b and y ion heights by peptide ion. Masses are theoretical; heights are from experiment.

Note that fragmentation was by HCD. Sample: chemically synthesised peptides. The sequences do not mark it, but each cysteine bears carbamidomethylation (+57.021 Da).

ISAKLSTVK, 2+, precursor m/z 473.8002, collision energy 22
147.113	320	y1+
201.123	220	b2+
246.181	40	y2+
272.160	20	b3+
347.229	30	y3+
373.742	340	y7++
400.255	40	b4+
417.258	999	y8++
434.261	80	y4+
513.340	40	b5+
547.345	170	y5+
600.372	30	b6+
675.440	130	y6+
701.419	50	b7+
746.477	300	y7+
800.488	210	b8+
833.509	180	y8+

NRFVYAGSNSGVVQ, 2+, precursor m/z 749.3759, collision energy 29
147.076	929	y1+
246.145	999	y2+
271.151	60	b2+
345.213	20	y3+
402.235	20	y4+
404.709	10	b7++
418.220	40	b3+
448.225	10	b8++
505.246	30	b9++
517.288	250	b4+
548.762	90	b10++
577.273	120	b11++
626.807	70	b12++
680.352	180	b5+
747.363	10	y8+
751.389	180	b6+
808.410	70	b7+
818.400	30	y9+
895.442	60	b8+
981.464	30	y10+
1009.485	90	b9+
1096.517	60	b10+
1153.538	370	b11+
1252.607	619	b12+
1351.675	280	b13+

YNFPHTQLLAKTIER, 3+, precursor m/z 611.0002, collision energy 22
278.114	375	b2+
425.182	125	b3+
703.909	999	y12++
777.444	375	y13++